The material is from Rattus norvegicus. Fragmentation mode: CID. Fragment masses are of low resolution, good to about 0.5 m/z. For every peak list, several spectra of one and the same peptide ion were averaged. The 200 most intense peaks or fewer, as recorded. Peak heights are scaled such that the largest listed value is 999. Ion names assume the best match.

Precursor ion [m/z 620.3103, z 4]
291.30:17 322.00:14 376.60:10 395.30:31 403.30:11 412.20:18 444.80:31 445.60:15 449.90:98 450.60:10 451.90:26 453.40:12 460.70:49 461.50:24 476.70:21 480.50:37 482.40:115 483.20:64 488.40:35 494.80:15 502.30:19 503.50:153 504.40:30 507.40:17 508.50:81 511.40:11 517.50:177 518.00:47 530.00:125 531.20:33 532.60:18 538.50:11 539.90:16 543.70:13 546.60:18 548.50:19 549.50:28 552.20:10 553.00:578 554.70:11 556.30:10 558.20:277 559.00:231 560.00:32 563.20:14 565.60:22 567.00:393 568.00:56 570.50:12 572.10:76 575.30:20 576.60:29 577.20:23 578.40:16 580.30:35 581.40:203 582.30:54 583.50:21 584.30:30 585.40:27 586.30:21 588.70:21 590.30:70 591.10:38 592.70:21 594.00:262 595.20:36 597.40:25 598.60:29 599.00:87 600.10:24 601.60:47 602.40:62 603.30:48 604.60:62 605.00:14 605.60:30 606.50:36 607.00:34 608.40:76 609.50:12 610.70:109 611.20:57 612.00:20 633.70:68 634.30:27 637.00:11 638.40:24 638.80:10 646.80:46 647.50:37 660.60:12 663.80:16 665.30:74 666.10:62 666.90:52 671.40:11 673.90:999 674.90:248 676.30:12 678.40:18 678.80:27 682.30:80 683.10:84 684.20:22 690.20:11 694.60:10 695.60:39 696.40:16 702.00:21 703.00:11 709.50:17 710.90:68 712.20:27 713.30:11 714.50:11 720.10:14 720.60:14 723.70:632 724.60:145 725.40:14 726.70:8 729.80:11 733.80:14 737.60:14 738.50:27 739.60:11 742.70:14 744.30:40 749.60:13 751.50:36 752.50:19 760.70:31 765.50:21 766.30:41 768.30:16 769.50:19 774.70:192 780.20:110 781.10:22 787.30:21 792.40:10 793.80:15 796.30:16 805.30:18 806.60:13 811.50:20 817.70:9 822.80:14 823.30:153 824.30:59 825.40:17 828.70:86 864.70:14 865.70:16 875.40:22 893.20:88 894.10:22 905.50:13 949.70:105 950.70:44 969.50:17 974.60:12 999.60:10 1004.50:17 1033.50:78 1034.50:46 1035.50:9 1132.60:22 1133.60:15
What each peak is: 395.30 y3, 449.90 y13+++, 482.40 y4, 517.50 b11++, 530.00 y10++, 553.00 y16+++, 567.00 b12++, 581.40 y5, 582.30 y5 13C, 594.00 y12++, 673.90 y13++, 682.30 b14++, 723.70 y14++, 766.30 b8, 780.20 y15++, 823.30 b9, 824.30 b9 13C, 828.70 y16++, 893.20 b19++, 949.70 b20++, 1132.60 b12, 1133.60 b12 13C
Candidates, best first:
- SAYKGDSGGPLVC(+57.02)AGVAHGIVSYGR | 0.99
PTMs: carbamidomethylation on C13
Calculated monoisotopic mass: 2477.2121 Da
Bond coverage: 12 of 24
Species: Rattus norvegicus